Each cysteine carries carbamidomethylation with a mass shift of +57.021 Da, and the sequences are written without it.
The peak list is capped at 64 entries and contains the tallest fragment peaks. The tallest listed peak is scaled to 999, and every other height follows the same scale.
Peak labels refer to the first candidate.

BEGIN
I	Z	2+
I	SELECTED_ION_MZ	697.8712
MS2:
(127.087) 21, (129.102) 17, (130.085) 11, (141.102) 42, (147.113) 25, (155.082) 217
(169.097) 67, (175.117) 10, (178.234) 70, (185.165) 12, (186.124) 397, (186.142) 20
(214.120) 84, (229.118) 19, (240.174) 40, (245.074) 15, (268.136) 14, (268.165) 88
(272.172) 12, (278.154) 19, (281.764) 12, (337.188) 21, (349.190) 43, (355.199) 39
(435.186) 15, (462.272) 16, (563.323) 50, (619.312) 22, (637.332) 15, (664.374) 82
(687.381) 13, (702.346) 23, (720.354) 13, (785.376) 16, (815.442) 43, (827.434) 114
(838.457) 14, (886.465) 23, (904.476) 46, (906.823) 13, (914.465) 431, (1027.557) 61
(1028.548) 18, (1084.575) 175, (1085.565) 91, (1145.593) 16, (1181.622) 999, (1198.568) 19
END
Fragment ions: 1181.622 (y11); 914.465 (y8); 186.124 (a2); 155.082 (int PG); 1084.575 (y10); 827.434 (y7); 268.165 (int PGI); 214.120 (b2); 664.374 (y6); 1027.557 (y9); 563.323 (y5); 349.190 (y3); 355.199 (int PGIS); 147.113 (y1); 619.312 (int PGISYT); 127.087 (int PG-CO); 278.154 (y2); 1028.548 (b10-H2O); 129.102 (y1-H2O); 462.272 (y4); 130.085 (y1-NH3)
ID: NVPGISYTTIAMK - confident
Mods: none
Mass error: +0.2 ppm
Explained intensity: 80%
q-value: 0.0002

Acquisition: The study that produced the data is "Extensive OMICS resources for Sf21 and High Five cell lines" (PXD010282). The study covers Spodoptera frugiperda and Trichoplusia ni. Sample details: strain: High Five; material: cells; extract: tryptic peptides, high pH reversed-phase prefractionated; method: MaxQuant Andromeda peak list, HCD FTMS. Digestion of the proteins employed trypsin. Note that fragments of known charge are reported as if singly charged.